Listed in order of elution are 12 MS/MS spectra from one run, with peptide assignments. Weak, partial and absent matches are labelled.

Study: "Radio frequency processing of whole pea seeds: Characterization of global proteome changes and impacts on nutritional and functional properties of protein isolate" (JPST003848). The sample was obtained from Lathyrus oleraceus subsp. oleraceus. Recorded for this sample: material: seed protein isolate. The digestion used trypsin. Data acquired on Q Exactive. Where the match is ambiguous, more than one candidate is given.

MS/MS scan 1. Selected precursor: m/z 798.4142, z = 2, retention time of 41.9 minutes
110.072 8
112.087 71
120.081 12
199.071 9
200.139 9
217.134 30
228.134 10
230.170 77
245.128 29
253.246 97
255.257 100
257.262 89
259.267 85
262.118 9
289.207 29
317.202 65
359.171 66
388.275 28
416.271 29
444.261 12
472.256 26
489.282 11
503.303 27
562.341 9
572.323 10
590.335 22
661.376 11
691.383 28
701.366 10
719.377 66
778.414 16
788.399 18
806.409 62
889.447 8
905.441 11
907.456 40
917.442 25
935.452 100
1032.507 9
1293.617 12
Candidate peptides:
- [TMT6plex]-SVSSESGPFNLRS [almost certain, 99%]
Fragment matches:
110.072 8 ?
112.087 71 R-NH3 immonium
120.081 12 F immonium
199.071 9 ?
200.139 9 ?
217.134 30 ?
228.134 10 ?
230.170 77 intact tag
245.128 29 ?
253.246 97 ?
255.257 100 ?
257.262 89 ?
259.267 85 ?
262.118 9 ?
289.207 29 a1
317.202 65 b1
359.171 66 internal PFN
388.275 28 a2
416.271 29 b2
444.261 12 ?
472.256 26 y4-NH3
489.282 11 y4
503.303 27 b3
562.341 9 a4
572.323 10 b4-H2O
590.335 22 b4
661.376 11 ?
691.383 28 a5
701.366 10 b5-H2O
719.377 66 b5
778.414 16 a6
788.399 18 b6-H2O
806.409 62 b6
889.447 8 ?
905.441 11 ?
907.456 40 ?
917.442 25 ?
935.452 100 ?
1032.507 9 ?
1293.617 12 ?

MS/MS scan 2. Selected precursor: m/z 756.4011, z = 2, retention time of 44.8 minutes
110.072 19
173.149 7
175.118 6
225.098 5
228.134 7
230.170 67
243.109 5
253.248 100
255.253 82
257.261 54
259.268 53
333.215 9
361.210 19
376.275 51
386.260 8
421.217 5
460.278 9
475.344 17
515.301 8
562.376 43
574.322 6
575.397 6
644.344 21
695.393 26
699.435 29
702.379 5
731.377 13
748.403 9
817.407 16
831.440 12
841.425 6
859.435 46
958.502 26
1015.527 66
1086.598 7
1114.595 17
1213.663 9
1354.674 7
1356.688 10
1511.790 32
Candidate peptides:
- [TMT6plex]-MVNQN[Deamidated]GFDK[TMT6plex] [almost certain, 99%]
Fragment matches:
110.072 19 ?
173.149 7 ?
175.118 6 ?
225.098 5 ?
228.134 7 ?
230.170 67 intact tag
243.109 5 ?
253.248 100 ?
255.253 82 ?
257.261 54 ?
259.268 53 ?
333.215 9 a1
361.210 19 b1
376.275 51 y1
386.260 8 ?
421.217 5 ?
460.278 9 b2
475.344 17 ?
515.301 8 ?
562.376 43 ?
574.322 6 b3
575.397 6 ?
644.344 21 ?
695.393 26 y4
699.435 29 ?
702.379 5 b4
731.377 13 ?
748.403 9 ?
817.407 16 b5
831.440 12 ?
841.425 6 ?
859.435 46 ?
958.502 26 ?
1015.527 66 ?
1086.598 7 ?
1114.595 17 ?
1213.663 9 ?
1354.674 7 ?
1356.688 10 ?
1511.790 32 precursor

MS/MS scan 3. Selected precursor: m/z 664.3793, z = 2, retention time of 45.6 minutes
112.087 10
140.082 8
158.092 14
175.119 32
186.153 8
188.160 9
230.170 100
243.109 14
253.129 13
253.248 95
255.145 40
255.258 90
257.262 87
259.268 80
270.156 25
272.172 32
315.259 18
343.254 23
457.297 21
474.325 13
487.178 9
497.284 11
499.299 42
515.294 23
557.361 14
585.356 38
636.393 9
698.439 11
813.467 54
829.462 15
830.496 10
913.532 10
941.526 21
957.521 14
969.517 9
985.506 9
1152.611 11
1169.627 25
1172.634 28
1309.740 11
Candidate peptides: none found

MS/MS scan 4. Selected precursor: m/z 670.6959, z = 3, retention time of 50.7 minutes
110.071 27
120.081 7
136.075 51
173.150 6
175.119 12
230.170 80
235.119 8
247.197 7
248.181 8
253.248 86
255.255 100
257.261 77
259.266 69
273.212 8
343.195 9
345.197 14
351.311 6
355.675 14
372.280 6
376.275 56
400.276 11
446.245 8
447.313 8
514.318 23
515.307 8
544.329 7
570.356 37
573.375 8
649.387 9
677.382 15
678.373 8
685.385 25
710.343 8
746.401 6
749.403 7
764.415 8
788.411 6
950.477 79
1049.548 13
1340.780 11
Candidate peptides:
- [TMT6plex]-GINYSADVYLN[Deamidated]GHK[TMT6plex] [highly likely, 90%]
Fragment matches:
110.071 27 H immonium
120.081 7 ?
136.075 51 Y immonium
173.150 6 ?
175.119 12 ?
230.170 80 intact tag
235.119 8 ?
247.197 7 ?
248.181 8 ?
253.248 86 ?
255.255 100 ?
257.261 77 ?
259.266 69 ?
273.212 8 ?
343.195 9 y4^2+
345.197 14 ?
351.311 6 ?
355.675 14 ?
372.280 6 a2
376.275 56 y1
400.276 11 b2
446.245 8 ?
447.313 8 ?
514.318 23 b3
515.307 8 ?
544.329 7 ?
570.356 37 y3
573.375 8 ?
649.387 9 a4
677.382 15 b4
678.373 8 ?
685.385 25 y4
710.343 8 ?
746.401 6 b5-H2O
749.403 7 ?
764.415 8 b5
788.411 6 ?
950.477 79 b7
1049.548 13 b8
1340.780 11 ?

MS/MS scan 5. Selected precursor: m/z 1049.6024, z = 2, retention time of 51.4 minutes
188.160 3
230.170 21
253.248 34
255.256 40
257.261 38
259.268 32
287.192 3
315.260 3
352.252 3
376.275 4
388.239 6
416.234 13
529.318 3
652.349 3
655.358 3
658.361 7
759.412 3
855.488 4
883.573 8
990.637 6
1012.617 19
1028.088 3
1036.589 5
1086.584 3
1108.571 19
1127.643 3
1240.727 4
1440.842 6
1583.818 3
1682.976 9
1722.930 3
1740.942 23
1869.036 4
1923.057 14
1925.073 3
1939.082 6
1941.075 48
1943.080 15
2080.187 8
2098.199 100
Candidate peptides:
- [TMT6plex]-GELETVLDEQK[TMT6plex]K[TMT6plex] with a sodium ion in place of a proton (+21.982 Da) (unlocalised) [highly likely, 90%]
Fragment matches:
188.160 3 ?
230.170 21 intact tag
253.248 34 ?
255.256 40 ?
257.261 38 ?
259.268 32 ?
287.192 3 b1
315.260 3 ?
352.252 3 ?
376.275 4 y1
388.239 6 a2
416.234 13 b2
529.318 3 b3
652.349 3 ?
655.358 3 ?
658.361 7 b4
759.412 3 b5
855.488 4 ?
883.573 8 ?
990.637 6 y4
1012.617 19 ?
1028.088 3 ?
1036.589 5 ?
1086.584 3 ?
1108.571 19 b8
1127.643 3 y5
1240.727 4 y6
1440.842 6 y8
1583.818 3 ?
1682.976 9 y10
1722.930 3 b11
1740.942 23 ?
1869.036 4 ?
1923.057 14 ?
1925.073 3 ?
1939.082 6 ?
1941.075 48 ?
1943.080 15 ?
2080.187 8 ?
2098.199 100 precursor

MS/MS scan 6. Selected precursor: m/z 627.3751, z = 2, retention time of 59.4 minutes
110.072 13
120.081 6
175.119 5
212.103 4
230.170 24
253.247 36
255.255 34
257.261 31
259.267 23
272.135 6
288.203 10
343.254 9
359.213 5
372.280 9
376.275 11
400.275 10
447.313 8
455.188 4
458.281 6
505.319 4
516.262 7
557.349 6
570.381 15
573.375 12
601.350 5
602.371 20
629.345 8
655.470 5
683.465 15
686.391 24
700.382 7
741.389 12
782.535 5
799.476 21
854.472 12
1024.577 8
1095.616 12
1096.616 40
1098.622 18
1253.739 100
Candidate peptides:
- [TMT6plex]-GIIGLVAED[Dehydrated]R [highly likely, 85%]
- something unlisted [less likely, 15%]
Fragment matches:
110.072 13 ?
120.081 6 ?
175.119 5 y1
212.103 4 ?
230.170 24 intact tag
253.247 36 ?
255.255 34 ?
257.261 31 ?
259.267 23 ?
272.135 6 y2
288.203 10 ?
343.254 9 ?
359.213 5 ?
372.280 9 a2
376.275 11 ?
400.275 10 b2
447.313 8 ?
455.188 4 y4-NH3
458.281 6 ?
505.319 4 ?
516.262 7 ?
557.349 6 ?
570.381 15 b4
573.375 12 ?
601.350 5 ?
602.371 20 ?
629.345 8 ?
655.470 5 a5
683.465 15 b5
686.391 24 ?
700.382 7 ?
741.389 12 y7
782.535 5 b6
799.476 21 ?
854.472 12 y8
1024.577 8 ?
1095.616 12 ?
1096.616 40 ?
1098.622 18 ?
1253.739 100 precursor

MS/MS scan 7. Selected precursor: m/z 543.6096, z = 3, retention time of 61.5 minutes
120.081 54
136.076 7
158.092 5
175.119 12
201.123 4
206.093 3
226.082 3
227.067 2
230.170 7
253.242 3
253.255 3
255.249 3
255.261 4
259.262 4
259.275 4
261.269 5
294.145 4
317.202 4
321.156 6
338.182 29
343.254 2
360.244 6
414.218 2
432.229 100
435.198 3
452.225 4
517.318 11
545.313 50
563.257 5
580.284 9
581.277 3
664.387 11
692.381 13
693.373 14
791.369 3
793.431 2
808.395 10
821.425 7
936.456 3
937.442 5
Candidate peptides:
- [TMT6plex]-SDLFEN[Deamidated]LQNYR [almost certain, 99%]
Fragment matches:
120.081 54 F immonium
136.076 7 Y immonium
158.092 5 y1-NH3
175.119 12 y1
201.123 4 ?
206.093 3 ?
226.082 3 ?
227.067 2 ?
230.170 7 intact tag
253.242 3 ?
253.255 3 ?
255.249 3 ?
255.261 4 ?
259.262 4 ?
259.275 4 ?
261.269 5 ?
294.145 4 ?
317.202 4 b1
321.156 6 y2-NH3
338.182 29 y2
343.254 2 ?
360.244 6 ?
414.218 2 b2-H2O
432.229 100 b2
435.198 3 y3-NH3
452.225 4 y3
517.318 11 a3
545.313 50 b3
563.257 5 y4-NH3
580.284 9 y4
581.277 3 ?
664.387 11 a4
692.381 13 b4
693.373 14 y5
791.369 3 y6-NH3
793.431 2 a5
808.395 10 y6
821.425 7 b5
936.456 3 b6
937.442 5 y7

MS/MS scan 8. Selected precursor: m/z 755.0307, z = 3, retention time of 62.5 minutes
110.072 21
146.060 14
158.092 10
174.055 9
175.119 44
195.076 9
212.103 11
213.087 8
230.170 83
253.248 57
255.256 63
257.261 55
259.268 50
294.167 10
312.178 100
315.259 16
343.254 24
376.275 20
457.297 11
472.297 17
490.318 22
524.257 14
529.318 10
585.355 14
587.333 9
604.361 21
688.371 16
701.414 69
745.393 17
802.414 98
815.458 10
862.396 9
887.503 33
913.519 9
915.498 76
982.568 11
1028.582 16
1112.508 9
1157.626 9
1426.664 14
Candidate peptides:
- [TMT6plex]-LNQC[Methylthio]QLDSINALEPDHR and a sodium ion in place of a proton (+21.982 Da), position not fixed by the fragments [about even, 40%]
- something unlisted [about even, 60%]
Fragment matches:
110.072 21 H immonium
146.060 14 ?
158.092 10 y1-NH3
174.055 9 ?
175.119 44 y1
195.076 9 ?
212.103 11 ?
213.087 8 ?
230.170 83 intact tag
253.248 57 ?
255.256 63 ?
257.261 55 ?
259.268 50 ?
294.167 10 y2-H2O
312.178 100 y2
315.259 16 a1
343.254 24 b1
376.275 20 ?
457.297 11 b2
472.297 17 ?
490.318 22 ?
524.257 14 y4
529.318 10 ?
585.355 14 b3
587.333 9 ?
604.361 21 ?
688.371 16 ?
701.414 69 ?
745.393 17 ?
802.414 98 ?
815.458 10 ?
862.396 9 ?
887.503 33 ?
913.519 9 ?
915.498 76 ?
982.568 11 ?
1028.582 16 ?
1112.508 9 b7
1157.626 9 ?
1426.664 14 b10

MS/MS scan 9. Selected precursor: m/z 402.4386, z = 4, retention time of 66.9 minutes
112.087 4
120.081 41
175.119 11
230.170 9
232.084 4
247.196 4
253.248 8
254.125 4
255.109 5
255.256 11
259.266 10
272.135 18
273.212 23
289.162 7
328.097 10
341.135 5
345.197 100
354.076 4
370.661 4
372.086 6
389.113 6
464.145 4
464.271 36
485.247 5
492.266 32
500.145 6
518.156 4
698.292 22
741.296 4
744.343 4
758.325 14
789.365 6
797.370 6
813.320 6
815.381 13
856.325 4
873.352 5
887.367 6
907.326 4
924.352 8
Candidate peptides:
- [TMT6plex]-DFLEDAFNVNR with a calcium ion in place of two protons (+37.947 Da); the site is not settled [highly likely, 90%]
Fragment matches:
112.087 4 R-NH3 immonium
120.081 41 F immonium
175.119 11 y1
230.170 9 intact tag
232.084 4 ?
247.196 4 ?
253.248 8 ?
254.125 4 ?
255.109 5 ?
255.256 11 ?
259.266 10 ?
272.135 18 y2-NH3
273.212 23 ?
289.162 7 y2
328.097 10 ?
341.135 5 ?
345.197 100 b1
354.076 4 ?
370.661 4 ?
372.086 6 internal D[Cation:Ca]AF
389.113 6 ?
464.145 4 ?
464.271 36 a2
485.247 5 y4-NH3
492.266 32 b2
500.145 6 ?
518.156 4 ?
698.292 22 ?
741.296 4 ?
744.343 4 ?
758.325 14 ?
789.365 6 ?
797.370 6 ?
813.320 6 ?
815.381 13 ?
856.325 4 y7-NH3
873.352 5 y7
887.367 6 b5
907.326 4 ?
924.352 8 ?

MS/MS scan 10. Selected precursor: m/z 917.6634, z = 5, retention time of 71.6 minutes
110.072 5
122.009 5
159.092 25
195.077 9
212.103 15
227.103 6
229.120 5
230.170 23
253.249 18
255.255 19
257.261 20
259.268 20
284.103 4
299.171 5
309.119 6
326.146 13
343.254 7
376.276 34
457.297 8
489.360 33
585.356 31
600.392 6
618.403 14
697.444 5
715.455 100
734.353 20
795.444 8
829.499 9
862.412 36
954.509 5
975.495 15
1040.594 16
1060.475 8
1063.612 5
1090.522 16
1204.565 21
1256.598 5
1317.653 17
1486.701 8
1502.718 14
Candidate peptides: unidentified

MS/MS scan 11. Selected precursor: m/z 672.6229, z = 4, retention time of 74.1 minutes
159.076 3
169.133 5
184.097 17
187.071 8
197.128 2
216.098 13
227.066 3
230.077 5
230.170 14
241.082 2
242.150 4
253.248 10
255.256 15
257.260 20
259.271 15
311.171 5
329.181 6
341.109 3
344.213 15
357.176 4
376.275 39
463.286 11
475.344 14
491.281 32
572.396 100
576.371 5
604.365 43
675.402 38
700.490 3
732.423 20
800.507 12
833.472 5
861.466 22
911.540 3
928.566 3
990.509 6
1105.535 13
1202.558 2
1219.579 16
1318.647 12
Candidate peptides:
- [TMT6plex]-NFLAGEEDNVISQIQK[Succinyl]PVK[TMT6plex] [highly likely, 90%]
Fragment matches:
159.076 3 internal GE-CO
169.133 5 internal PV-CO
184.097 17 ?
187.071 8 internal GE
197.128 2 internal PV
216.098 13 internal SQ
227.066 3 ?
230.077 5 internal DN
230.170 14 intact tag
241.082 2 ?
242.150 4 internal QI
253.248 10 ?
255.256 15 ?
257.260 20 ?
259.271 15 ?
311.171 5 internal ISQ-H2O
329.181 6 internal ISQ
341.109 3 ?
344.213 15 b1
357.176 4 internal QK[Succinyl]
376.275 39 y1
463.286 11 a2
475.344 14 y2
491.281 32 b2
572.396 100 y3
576.371 5 a3
604.365 43 b3
675.402 38 b4
700.490 3 ?
732.423 20 b5
800.507 12 y4
833.472 5 a6
861.466 22 b6
911.540 3 y5-NH3
928.566 3 y5
990.509 6 b7
1105.535 13 b8
1202.558 2 b9-NH3
1219.579 16 b9
1318.647 12 b10

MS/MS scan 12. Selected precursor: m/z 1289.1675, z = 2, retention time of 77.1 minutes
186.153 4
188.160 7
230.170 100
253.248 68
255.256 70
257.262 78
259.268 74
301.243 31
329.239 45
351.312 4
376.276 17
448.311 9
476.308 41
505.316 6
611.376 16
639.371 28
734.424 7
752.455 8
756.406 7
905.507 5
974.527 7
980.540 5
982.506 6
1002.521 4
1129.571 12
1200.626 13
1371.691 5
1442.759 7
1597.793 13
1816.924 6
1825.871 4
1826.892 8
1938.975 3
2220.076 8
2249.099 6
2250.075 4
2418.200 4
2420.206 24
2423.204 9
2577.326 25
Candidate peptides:
- [TMT6plex]-VFYLGGNPEIEFPETQEK[TMT6plex] with a sodium ion in place of a proton (+21.982 Da) (unlocalised) [highly likely, 90%]
Fragment matches:
186.153 4 ?
188.160 7 ?
230.170 100 intact tag
253.248 68 ?
255.256 70 ?
257.262 78 ?
259.268 74 ?
301.243 31 a1
329.239 45 b1
351.312 4 ?
376.276 17 y1
448.311 9 a2
476.308 41 b2
505.316 6 y2
611.376 16 a3
639.371 28 b3
734.424 7 y4
752.455 8 b4
756.406 7 ?
905.507 5 ?
974.527 7 ?
980.540 5 b7
982.506 6 y6
1002.521 4 ?
1129.571 12 y7
1200.626 13 ?
1371.691 5 y9
1442.759 7 ?
1597.793 13 y11
1816.924 6 ?
1825.871 4 y14
1826.892 8 b14-NH3
1938.975 3 y15
2220.076 8 ?
2249.099 6 y17
2250.075 4 ?
2418.200 4 ?
2420.206 24 ?
2423.204 9 ?
2577.326 25 precursor